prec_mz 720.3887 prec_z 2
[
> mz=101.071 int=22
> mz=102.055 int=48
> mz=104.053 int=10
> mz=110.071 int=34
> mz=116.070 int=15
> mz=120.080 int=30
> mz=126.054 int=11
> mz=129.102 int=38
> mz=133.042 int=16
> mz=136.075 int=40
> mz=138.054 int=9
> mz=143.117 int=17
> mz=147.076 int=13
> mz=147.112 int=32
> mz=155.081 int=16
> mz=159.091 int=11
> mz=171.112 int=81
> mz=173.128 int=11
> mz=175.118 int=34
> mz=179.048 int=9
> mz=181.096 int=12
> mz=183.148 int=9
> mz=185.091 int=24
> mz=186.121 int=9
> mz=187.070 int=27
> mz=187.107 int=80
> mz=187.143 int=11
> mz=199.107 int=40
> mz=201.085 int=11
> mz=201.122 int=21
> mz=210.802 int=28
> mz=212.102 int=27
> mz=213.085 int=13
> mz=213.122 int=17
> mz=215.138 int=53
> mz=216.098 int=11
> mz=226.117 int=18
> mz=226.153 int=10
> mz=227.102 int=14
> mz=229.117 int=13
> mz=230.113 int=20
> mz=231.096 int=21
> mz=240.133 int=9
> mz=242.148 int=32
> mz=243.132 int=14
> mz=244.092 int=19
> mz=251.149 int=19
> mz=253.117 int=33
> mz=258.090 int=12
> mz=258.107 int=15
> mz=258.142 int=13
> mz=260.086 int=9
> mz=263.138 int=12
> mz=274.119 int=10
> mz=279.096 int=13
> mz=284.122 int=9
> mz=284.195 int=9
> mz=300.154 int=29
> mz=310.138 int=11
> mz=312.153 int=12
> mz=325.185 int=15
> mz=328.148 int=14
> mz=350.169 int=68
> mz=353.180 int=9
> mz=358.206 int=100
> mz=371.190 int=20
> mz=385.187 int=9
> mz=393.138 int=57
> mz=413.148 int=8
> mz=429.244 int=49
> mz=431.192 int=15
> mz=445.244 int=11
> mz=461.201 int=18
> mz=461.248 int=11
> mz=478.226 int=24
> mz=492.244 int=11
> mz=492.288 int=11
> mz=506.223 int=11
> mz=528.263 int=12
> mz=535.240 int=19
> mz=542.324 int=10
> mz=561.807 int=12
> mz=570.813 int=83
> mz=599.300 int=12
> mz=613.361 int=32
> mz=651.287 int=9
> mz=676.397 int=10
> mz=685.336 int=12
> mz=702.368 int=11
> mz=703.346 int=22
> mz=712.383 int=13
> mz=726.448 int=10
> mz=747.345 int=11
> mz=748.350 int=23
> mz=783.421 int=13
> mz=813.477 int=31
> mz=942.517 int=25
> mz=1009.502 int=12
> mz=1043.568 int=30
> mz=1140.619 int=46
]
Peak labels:
102.055 → immonium E
129.102 → y1-H2O
143.117 → a2
147.112 → y1
171.112 → b2
284.122 → GEP internal
300.154 → b3
310.138 → EPT-H2O internal
328.148 → EPT internal
358.206 → y3
429.244 → y4
528.263 → PTESL internal
542.324 → y5
561.807 → y11-H2O(2+)
570.813 → y11(2+)
599.300 → PTESLA internal
613.361 → y6
726.448 → y7
813.477 → y8
942.517 → y9
1043.568 → y10
1140.619 → y11
First choice: LGEPTESLALAPNK
Posterior probability: 99%
Mods: none | Matched intensity: 33% | Cleavages seen: 11 of 13 | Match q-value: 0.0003 | Precursor neutral mass: 1438.763 Da | Order not fixed by the main ion series: L1-G2, P12-N13

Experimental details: The sample was obtained from Actinia fragacea. The sample: extract: SDT buffer protein extract, trypsin digest. Digestion protease: trypsin. The instrument was Q Exactive HF.